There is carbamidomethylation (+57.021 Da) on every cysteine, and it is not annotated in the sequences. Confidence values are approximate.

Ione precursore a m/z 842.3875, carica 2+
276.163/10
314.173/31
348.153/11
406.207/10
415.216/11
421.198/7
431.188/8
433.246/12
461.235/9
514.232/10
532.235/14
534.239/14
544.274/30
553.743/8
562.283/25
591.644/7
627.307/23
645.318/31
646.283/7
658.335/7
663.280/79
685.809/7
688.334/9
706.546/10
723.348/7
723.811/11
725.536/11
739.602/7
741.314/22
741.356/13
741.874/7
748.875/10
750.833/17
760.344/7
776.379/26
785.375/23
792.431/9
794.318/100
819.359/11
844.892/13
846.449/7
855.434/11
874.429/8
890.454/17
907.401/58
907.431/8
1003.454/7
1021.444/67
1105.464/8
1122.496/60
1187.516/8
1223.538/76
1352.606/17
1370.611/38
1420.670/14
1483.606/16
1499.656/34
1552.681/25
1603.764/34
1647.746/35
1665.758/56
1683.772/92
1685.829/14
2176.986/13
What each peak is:
314.173  b3
348.153  internal AEF
461.235  b4
534.239  y4
544.274  b5-18
562.283  b5
645.318  b6-18
663.280  y5
685.809  y11^2
741.314  y12-18^2
760.344  b7-17
794.318  y6
890.454  b8
907.401  y7
1021.444  y8
1105.464  y9-17
1122.496  y9
1223.538  y10
1352.606  y11-18
1370.611  y11
1499.656  y12
1552.681  y13-18
1683.772  parent
Best hit: IAEFTTNLMEEEEK
Assignment confidence: 0.99
Chemical formula: C72H114N16O28S | Error: -6.2 ppm | Share of listed intensity explained: 61% | Protein: Myosin-9 (MYH9, F1MQ37) | Protein's organism: Bos taurus

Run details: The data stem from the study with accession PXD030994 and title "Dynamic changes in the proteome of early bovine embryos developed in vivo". Organism(s): Bos taurus. The protease here was trypsin. The instrument used was timsTOF Pro.